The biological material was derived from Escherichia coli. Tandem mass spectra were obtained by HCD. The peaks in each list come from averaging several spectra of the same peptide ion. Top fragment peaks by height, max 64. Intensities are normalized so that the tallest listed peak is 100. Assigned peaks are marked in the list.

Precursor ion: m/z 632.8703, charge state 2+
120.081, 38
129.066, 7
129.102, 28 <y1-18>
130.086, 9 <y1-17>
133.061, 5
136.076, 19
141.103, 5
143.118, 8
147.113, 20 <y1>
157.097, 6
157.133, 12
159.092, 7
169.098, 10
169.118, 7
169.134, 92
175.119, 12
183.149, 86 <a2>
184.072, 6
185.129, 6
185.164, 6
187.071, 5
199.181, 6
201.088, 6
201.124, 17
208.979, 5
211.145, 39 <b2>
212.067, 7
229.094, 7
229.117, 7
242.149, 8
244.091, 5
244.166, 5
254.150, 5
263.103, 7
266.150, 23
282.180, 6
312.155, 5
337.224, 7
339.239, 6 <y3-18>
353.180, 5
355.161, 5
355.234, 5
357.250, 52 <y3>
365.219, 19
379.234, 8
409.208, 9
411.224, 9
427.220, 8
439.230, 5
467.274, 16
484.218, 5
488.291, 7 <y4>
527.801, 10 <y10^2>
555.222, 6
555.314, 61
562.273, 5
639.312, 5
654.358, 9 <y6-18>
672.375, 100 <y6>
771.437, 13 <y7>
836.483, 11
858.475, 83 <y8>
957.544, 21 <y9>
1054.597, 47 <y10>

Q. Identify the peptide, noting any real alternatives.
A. PLPVSVPSMPLK - very high

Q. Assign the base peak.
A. The peak at m/z 672.375 is the ion y6, which here means the last 6 residues (PSMPLK), charge 1+.

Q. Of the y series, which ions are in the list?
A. y1, y3, y4, y6, y7, y8, y9 and y10.